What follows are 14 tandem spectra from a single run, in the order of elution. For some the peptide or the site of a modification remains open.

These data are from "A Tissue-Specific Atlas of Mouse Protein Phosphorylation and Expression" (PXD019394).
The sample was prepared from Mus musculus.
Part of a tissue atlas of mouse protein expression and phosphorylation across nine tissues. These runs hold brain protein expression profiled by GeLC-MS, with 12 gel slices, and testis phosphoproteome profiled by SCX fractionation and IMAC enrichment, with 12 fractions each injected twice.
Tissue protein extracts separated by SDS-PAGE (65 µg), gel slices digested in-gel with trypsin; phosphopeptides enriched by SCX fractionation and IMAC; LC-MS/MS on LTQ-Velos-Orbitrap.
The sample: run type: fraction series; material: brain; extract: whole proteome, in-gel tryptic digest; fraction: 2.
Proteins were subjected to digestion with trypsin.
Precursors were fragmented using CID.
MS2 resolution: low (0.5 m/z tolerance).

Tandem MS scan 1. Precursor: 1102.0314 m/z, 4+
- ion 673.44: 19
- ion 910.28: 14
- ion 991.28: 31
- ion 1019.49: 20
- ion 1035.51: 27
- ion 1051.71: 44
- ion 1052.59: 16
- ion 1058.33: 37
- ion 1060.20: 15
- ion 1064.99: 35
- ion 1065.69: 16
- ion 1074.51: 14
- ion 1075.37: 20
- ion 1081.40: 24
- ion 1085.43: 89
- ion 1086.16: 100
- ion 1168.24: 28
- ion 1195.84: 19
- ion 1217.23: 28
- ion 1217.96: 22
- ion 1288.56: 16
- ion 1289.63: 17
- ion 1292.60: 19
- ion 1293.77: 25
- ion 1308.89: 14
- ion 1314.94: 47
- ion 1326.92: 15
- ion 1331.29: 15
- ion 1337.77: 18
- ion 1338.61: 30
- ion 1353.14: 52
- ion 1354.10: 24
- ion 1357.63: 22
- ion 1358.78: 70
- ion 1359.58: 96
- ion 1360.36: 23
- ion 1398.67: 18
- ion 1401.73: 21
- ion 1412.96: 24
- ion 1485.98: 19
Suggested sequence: VTKPDLVHQEAVDKEESYESSGEHESLTM(+15.99)ESLKPDEGKK at M+3 (80%); VTKPDLVHQ(+0.98)EAVDKEESYESSGEHESLTM(+15.99)ESLKPDEGKK at M+2 (5%)
Protein's organism: Mus musculus
Observed mass: 4404.096 Da (M+3 peak)
Fragment matches for the leading candidate: 673.44 (y6) | 910.28 (b16 2+) | 991.28 (y26 3+) | 1086.16 (y29 3+) | 1292.60 (y23 2+) | 1314.94 (b35 3+) | 1358.78 (y36 3+) | 1412.96 (b25 2+ or y25-H2O 2+) | 1485.98 (y26 2+)

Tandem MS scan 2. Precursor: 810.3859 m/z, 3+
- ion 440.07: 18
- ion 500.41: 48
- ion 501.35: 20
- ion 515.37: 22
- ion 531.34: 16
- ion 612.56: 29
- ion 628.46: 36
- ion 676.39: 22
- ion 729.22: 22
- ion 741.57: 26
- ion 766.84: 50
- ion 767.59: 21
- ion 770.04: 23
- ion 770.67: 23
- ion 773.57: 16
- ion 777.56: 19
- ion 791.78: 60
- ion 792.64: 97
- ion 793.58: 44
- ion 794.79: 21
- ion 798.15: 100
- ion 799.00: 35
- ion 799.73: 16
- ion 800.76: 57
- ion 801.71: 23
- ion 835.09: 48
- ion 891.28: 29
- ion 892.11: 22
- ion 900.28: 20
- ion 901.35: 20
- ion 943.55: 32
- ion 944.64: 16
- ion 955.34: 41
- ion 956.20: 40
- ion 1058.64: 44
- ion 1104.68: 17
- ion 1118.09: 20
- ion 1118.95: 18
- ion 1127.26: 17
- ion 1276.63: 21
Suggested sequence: ENC(+57.02)DKLETVDETDHLQPLDR at M+2 (85%)
Chemical formula: C99H159N29O40S
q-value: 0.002
Protein's organism: Mus musculus
Observed mass: 2428.136 Da (M+2 peak)
Order taken from the database: E1-D4, L6-E7, T8-D10, E11-D13, P17-D19
Fragment matches: 440.07 (y7 2+) | 500.41 (y4) | 501.35 (y4 M+1) | 612.56 (y10 2+) | 628.46 (y5) | 741.57 (y6) | 770.04 (y13 2+) | 891.28 (y15 2+) | 955.34 (y16 2+) | 1118.09 (b19-H2O 2+) | 1127.26 (b19 2+)

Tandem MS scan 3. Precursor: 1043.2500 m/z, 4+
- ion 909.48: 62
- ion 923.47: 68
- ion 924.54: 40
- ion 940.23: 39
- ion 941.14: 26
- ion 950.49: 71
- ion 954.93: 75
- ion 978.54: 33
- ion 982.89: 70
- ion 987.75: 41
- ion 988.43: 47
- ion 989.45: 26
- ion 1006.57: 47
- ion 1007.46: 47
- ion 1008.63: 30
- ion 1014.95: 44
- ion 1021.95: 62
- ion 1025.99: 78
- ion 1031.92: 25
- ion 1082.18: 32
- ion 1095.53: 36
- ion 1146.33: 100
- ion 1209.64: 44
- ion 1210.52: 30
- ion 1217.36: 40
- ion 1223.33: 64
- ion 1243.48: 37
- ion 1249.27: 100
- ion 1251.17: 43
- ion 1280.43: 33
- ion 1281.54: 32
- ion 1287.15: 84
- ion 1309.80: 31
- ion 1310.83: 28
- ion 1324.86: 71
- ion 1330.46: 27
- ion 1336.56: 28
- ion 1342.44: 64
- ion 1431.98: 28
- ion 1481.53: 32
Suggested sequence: VVLNPVNAGQPLHASSHQLVDNPGC(+71.04)NEVNSVNC(+57.02)NTSWK (30%)
Observed mass: 4168.971 Da
Fragment matches: 909.48 (y7) | 1031.92 (b20 2+) | 1095.53 (y9) | 1146.33 (b22 2+) | 1209.64 (y10) | 1210.52 (y10 M+1) | 1223.33 (b24 2+) | 1249.27 (y34 3+) | 1287.15 (y35 3+) | 1324.86 (y36 3+) | 1431.98 (b27 2+) | 1481.53 (b28 2+)

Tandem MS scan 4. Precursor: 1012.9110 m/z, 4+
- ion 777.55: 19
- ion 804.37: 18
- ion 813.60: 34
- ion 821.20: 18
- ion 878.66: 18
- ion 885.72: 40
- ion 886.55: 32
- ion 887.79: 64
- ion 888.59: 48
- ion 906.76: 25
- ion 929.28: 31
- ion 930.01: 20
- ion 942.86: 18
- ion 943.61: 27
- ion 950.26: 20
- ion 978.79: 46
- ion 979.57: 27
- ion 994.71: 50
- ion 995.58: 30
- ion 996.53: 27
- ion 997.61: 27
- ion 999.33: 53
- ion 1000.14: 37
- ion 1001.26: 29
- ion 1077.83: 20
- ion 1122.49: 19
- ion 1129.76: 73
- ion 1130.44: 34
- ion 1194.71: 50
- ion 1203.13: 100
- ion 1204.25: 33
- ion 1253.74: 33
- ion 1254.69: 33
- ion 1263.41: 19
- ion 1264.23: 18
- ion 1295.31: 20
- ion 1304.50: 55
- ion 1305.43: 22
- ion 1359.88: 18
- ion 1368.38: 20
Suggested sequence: TC(+57.02)DFC(+57.02)SDADQLQTTFSQSADESGSTEDADDLHHQ(+0.98)TK (30%); TC(+57.02)DFC(+57.02)SDADQLQTTFSQSADESGSTEDADDLHHQTK at M+1 (20%); TC(+57.02)DFC(+57.02)SDADQLQTTFSQ(+0.98)SADESGSTEDADDLHHQTK (15%); TC(+57.02)DFC(+57.02)SDADQLQ(+0.98)TTFSQSADESGSTEDADDLHHQTK (5%)
Observed mass: 4047.615 Da
Fragment matches for the leading candidate: 943.61 (y17 2+) | 978.79 (y18 2+) | 1129.76 (y21 2+) | 1263.41 (y34 3+) | 1304.50 (y24 2+)

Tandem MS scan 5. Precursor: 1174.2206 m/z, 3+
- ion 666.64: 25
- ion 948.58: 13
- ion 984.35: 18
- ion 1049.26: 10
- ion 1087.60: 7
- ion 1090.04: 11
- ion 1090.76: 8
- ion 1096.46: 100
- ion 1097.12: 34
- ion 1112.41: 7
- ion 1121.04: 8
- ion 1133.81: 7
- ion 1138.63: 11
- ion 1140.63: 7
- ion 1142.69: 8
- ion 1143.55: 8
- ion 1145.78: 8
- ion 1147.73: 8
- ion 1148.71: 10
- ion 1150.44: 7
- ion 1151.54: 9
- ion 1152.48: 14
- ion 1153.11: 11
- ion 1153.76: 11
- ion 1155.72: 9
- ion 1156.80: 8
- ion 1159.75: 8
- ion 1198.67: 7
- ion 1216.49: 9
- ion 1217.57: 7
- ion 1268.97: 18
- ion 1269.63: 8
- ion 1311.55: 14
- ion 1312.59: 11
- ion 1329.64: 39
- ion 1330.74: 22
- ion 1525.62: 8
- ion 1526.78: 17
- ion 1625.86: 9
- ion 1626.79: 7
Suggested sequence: QISIDESENAELPQAPEAEN(+0.98)STEELEPSPPLR (50%)
Observed mass: 3519.640 Da
Fragment matches: 666.64 (y6) | 948.58 (y17 2+) | 984.35 (y18 2+) | 1087.60 (b10) | 1096.46 (y20 2+) | 1148.71 (y10-H2O) | 1153.11 (y21 2+) | 1198.67 (b11-H2O) | 1216.49 (b11) | 1311.55 (b12-H2O) | 1312.59 (b12-H2O M+1) | 1329.64 (b12) | 1330.74 (b12 M+1) | 1526.78 (a14) | 1625.86 (b15) | 1626.79 (b15 M+1)

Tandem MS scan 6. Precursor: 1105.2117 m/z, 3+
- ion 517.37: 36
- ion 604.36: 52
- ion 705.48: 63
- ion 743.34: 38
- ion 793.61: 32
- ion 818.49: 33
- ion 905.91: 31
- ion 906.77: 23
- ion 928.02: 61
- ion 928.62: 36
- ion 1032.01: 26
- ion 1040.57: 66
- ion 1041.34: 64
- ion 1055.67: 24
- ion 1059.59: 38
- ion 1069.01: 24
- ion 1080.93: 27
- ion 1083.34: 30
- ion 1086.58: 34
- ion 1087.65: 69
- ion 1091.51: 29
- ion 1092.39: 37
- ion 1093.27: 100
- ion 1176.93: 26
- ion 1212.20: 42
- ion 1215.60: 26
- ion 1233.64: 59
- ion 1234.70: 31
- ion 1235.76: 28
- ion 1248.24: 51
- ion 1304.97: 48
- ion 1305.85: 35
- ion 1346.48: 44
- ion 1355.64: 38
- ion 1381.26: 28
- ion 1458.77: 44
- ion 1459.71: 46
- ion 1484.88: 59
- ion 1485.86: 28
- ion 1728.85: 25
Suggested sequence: FGAMGGGGPSAAGGGTPQPTATPTLNQLLTSPSSAR at M+1 (45%); FGAMGGGGPSAAGGGTPQ(+0.98)PTATPTLNQLLTSPSSAR (20%); FGAMGGGGPSAAGGGTPQPTATPTLN(+0.98)QLLTSPSSAR (15%)
Observed mass: 3312.613 Da (M+1 peak)
Fragment matches for the leading candidate: 517.37 (y5) | 604.36 (y6) | 705.48 (y7) | 793.61 (y15 2+) | 818.49 (y8) | 928.02 (y18 2+) | 1032.01 (y20-H2O 2+ or y20-NH3 2+) | 1040.57 (y20 2+) | 1059.59 (y10) | 1091.51 (y21 2+) | 1176.93 (y24 2+) | 1212.20 (y25 2+) | 1215.60 (b16-H2O) | 1233.64 (b16) | 1234.70 (b16 M+1) | 1304.97 (b29 2+) | 1346.48 (b30-H2O 2+) | 1355.64 (b30 2+) | 1458.77 (b18) | 1459.71 (b18 M+1) | 1484.88 (y14) | 1485.86 (y14 M+1)

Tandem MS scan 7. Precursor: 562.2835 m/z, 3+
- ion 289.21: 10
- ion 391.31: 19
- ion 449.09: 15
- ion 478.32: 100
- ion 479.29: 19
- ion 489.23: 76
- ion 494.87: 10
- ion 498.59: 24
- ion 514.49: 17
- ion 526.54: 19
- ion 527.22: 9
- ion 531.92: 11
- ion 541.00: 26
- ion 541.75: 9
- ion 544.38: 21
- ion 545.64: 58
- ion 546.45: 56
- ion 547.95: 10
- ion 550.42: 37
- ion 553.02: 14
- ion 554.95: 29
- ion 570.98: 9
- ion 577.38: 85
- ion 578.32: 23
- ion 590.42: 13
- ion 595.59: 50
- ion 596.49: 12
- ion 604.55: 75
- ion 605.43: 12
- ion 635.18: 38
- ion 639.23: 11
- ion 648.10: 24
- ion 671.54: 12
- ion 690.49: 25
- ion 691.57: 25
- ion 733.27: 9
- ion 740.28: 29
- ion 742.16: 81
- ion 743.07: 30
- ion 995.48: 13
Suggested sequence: SDTLQISDLLVSESR + a sodium ion in place of a proton (+21.982 Da) (site open) (90%)
Protein's organism: Mus musculus
Observed mass: 1683.829 Da
Fragment matches: 289.21 (y5 2+) | 391.31 (y3) | 478.32 (y4) | 479.29 (y4 M+1) | 489.23 (b9-H2O 2+) | 498.59 (b9 2+) | 514.49 (y9 2+) | 554.95 (b10 2+) | 570.98 (y10 2+) | 577.38 (y5) | 578.32 (y5 M+1) | 595.59 (b11-H2O 2+) | 604.55 (b11 2+) | 635.18 (y11 2+) | 648.10 (b12 2+) | 690.49 (y6) | 742.16 (y13 2+) | 995.48 (b9)

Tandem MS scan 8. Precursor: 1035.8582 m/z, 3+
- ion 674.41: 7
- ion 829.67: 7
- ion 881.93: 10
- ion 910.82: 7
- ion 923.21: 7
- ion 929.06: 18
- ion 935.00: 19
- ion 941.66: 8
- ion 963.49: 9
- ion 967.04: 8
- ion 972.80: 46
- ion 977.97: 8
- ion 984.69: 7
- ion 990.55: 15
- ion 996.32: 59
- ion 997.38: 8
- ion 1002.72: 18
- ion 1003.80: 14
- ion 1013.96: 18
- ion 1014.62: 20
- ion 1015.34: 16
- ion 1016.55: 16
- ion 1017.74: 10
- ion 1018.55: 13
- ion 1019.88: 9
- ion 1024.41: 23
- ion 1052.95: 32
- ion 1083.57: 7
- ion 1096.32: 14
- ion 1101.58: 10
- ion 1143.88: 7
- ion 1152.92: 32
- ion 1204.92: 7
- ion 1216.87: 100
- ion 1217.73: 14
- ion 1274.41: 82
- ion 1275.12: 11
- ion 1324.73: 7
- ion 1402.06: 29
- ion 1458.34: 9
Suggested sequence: VSEGPRPFAPVFFQSDDKVSLQDPSALAT (90%)
Chemical formula: C140H213N35O45
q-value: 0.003
Protein's organism: Mus musculus
Observed mass: 3104.553 Da
Order taken from the database: V1-A9, P10-D16, D17-K18, P24-A26
Fragment matches: 674.41 (y7) | 881.93 (b16 2+) | 935.00 (b26 3+) | 941.66 (b9) | 972.80 (b27 3+) | 996.32 (b28 3+) | 1052.95 (b19 2+) | 1096.32 (b20 2+) | 1101.58 (y11) | 1152.92 (b21 2+) | 1216.87 (b22 2+) | 1274.41 (b23 2+) | 1402.06 (b26 2+) | 1458.34 (b27 2+)

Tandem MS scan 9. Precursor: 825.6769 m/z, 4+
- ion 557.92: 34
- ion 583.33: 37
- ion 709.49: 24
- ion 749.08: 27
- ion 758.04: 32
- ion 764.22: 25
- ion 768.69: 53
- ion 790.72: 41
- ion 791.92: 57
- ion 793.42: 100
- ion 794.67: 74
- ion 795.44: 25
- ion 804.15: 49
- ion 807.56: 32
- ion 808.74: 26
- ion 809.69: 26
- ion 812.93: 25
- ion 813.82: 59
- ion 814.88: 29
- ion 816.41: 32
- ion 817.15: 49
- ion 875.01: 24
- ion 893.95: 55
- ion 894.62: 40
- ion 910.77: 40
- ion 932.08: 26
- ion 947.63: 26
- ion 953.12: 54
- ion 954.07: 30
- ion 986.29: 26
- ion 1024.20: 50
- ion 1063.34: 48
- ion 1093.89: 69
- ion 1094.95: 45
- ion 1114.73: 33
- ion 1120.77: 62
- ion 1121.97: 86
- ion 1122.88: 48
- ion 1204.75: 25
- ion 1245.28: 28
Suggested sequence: TEIVQLLLQHMAHPDAATTN(+0.98)GYTPLHISAR (75%)
Observed mass: 3298.678 Da
Fragment matches: 583.33 (y5) | 709.49 (y20 3+) | 758.04 (b13 2+) | 793.42 (y7) | 894.62 (y8) | 910.77 (b8 or y25 3+) | 1024.20 (y28 3+) | 1063.34 (y20 2+) | 1093.89 (b20 2+) | 1114.73 (y10) | 1121.97 (b21 2+) | 1245.28 (b23-H2O 2+)

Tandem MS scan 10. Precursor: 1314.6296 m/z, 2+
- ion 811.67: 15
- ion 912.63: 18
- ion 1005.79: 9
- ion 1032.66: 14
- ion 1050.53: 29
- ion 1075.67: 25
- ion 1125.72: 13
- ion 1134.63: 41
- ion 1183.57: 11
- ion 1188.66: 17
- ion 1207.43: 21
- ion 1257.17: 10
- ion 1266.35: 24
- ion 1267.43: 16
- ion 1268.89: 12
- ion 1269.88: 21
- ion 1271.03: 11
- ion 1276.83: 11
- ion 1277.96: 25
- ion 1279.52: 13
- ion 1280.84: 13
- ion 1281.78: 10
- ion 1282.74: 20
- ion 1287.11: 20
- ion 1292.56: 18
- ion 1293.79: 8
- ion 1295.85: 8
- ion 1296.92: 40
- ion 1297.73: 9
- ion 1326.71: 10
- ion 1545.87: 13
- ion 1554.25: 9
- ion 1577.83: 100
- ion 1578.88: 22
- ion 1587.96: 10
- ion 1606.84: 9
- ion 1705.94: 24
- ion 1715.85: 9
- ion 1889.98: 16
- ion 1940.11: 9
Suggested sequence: TLTM(+15.99)QPAYQPEYLYTGGFDFLR at M+1 (90%)
Chemical formula: C122H175N27O36S
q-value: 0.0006
Protein's organism: Mus musculus
Observed mass: 2627.245 Da (M+1 peak)
Order taken from the database: T1-L2, T3-P6, A7-Y8, P10-E11, G16-R22
Fragment matches: 811.67 (y7) | 912.63 (y8) | 1032.66 (b9-H2O) | 1050.53 (b9) | 1075.67 (y9) | 1188.66 (y10) | 1207.43 (y20 2+) | 1276.83 (b11) | 1577.83 (y13) | 1578.88 (y13 M+1) | 1705.94 (y14) | 1715.85 (b14) | 1940.11 (y16)

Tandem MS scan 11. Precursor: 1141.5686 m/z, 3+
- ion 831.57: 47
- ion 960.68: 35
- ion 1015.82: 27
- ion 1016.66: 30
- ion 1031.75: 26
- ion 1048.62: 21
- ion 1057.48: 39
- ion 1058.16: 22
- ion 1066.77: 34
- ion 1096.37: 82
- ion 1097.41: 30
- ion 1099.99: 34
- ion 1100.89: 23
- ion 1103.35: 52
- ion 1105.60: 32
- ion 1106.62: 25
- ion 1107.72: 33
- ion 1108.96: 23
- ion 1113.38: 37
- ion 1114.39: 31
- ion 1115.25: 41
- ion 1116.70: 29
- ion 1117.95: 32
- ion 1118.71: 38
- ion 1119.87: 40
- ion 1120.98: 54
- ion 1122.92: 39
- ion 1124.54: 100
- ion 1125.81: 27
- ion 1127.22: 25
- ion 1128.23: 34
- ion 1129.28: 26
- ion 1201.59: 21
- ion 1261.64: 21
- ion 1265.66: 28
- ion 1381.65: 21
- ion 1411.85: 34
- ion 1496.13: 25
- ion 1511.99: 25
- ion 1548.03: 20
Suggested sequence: SPSPVANTEAAVNQDIAYYQALSAEGLQTDAAR at M+1 (20%); SPSPVANTEAAVN(+0.98)QDIAYYQALSAEGLQTDAAR (15%); SPSPVANTEAAVNQDIAYYQ(+0.98)ALSAEGLQTDAAR (10%); SPSPVAN(+0.98)TEAAVNQDIAYYQALSAEGLQTDAAR (5%)
Observed mass: 3421.684 Da (M+1 peak)
Fragment matches for the leading candidate: 831.57 (y8) | 960.68 (y9) | 1031.75 (y10) | 1096.37 (b21 2+) | 1118.71 (y11) | 1124.54 (b12) | 1381.65 (b27 2+) | 1496.13 (b29 2+)

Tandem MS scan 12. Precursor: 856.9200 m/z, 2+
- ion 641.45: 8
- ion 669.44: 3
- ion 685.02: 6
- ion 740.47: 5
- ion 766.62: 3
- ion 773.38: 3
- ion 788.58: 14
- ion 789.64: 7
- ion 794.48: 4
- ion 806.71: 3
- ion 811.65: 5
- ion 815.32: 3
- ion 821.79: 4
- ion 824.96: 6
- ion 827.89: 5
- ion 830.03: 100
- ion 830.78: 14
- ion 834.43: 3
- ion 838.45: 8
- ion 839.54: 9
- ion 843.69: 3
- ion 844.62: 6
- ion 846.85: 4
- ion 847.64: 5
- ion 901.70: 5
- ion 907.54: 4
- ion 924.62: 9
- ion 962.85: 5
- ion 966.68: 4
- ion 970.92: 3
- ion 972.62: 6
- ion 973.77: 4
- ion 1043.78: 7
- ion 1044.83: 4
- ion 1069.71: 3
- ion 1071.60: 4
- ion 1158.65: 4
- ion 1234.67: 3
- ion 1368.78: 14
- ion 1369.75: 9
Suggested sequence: NNDPLDAAIFYLAM(+15.99)K at M+1 (99%)
Chemical formula: C77H118N18O24S
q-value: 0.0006
Protein's organism: Mus musculus
Observed mass: 1711.825 Da (M+1 peak)
Order taken from the database: N1-D3, P4-L5, L12-K15
Fragment matches: 641.45 (y5) | 669.44 (b6) | 685.02 (y12 2+) | 740.47 (b7) | 788.58 (y6) | 789.64 (y6 M+1) | 794.48 (b8-NH3) | 811.65 (b8) | 847.64 (precursor-H2O 2+) | 901.70 (y7) | 907.54 (b9-NH3) | 924.62 (b9) | 972.62 (y8) | 973.77 (y8 M+1) | 1071.60 (b10) | 1158.65 (y10) | 1234.67 (b11) | 1368.78 (y12) | 1369.75 (y12 M+1)

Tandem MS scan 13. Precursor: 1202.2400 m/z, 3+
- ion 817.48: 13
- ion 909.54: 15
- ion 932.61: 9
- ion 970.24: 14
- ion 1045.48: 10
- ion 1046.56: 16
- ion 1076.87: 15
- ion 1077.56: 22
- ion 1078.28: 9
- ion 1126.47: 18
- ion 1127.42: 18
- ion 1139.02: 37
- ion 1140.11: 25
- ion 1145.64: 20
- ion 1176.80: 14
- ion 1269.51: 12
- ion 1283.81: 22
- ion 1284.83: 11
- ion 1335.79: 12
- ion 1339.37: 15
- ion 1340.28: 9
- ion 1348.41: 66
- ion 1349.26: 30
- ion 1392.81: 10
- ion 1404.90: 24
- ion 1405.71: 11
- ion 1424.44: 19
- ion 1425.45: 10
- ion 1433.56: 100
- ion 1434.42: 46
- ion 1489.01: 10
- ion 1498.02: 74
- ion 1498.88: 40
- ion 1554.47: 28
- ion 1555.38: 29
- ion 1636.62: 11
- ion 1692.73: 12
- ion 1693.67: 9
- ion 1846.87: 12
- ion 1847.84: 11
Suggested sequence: VAYYIEGIEN(+0.98)TVVTLSEGHSSQIYNVEM(+15.99)DQAK (20%); VAYYIEGIENTVVTLSEGHSSQIYN(+0.98)VEM(+15.99)DQAK (15%); VAYYIEGIENTVVTLSEGHSSQIYNVEM(+15.99)DQ(+0.98)AK (15%); VAYYIEGIENTVVTLSEGHSSQ(+0.98)IYNVEM(+15.99)DQAK (15%)
Observed mass: 3603.698 Da
Fragment matches for the leading candidate: 909.54 (b8) | 970.24 (y17 2+ or b18 2+) | 1076.87 (y19 2+) | 1126.47 (y20 2+ or b21 2+) | 1145.64 (y30 3+) | 1335.79 (b12-H2O) | 1348.41 (y24 2+) | 1433.56 (y26 2+) | 1498.02 (y27 2+) | 1636.62 (y29 2+)

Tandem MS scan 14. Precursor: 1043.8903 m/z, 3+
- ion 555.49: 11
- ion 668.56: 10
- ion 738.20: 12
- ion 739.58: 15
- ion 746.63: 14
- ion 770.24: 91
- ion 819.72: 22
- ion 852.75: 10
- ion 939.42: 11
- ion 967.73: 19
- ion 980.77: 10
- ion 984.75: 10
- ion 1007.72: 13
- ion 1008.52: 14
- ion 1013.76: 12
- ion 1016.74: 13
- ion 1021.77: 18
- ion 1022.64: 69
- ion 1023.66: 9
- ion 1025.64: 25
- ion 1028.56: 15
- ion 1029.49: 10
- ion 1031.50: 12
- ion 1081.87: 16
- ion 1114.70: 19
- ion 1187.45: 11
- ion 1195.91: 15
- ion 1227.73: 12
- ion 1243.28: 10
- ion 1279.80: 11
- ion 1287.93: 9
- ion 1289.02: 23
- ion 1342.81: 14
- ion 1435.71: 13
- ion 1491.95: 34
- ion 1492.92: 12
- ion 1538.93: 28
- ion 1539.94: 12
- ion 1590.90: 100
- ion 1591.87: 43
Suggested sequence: VLNLLWNLAHSDDVPVDIM(+15.99)DLALSAHIK at M+1 (50%); VLNLLWN(+0.98)LAHSDDVPVDIM(+15.99)DLALSAHIK (25%); VLN(+0.98)LLWNLAHSDDVPVDIM(+15.99)DLALSAHIK (10%)
Observed mass: 3128.649 Da (M+1 peak)
Fragment matches for the leading candidate: 555.49 (y5) | 668.56 (y6) | 739.58 (y7 or b6) | 746.63 (b13 2+) | 770.24 (y14 2+) | 819.72 (y15 2+) | 852.75 (y8) | 967.73 (y9) | 1008.52 (b18 2+) | 1081.87 (b19 2+) | 1114.70 (y10) | 1195.91 (y22 2+ or b21 2+) | 1227.73 (y11) | 1287.93 (b23 2+) | 1289.02 (y23 2+) | 1342.81 (y12) | 1435.71 (b26 2+) | 1491.95 (b27 2+ or b13) | 1538.93 (y14) | 1539.94 (y14 M+1) | 1590.90 (b14) | 1591.87 (b14 M+1)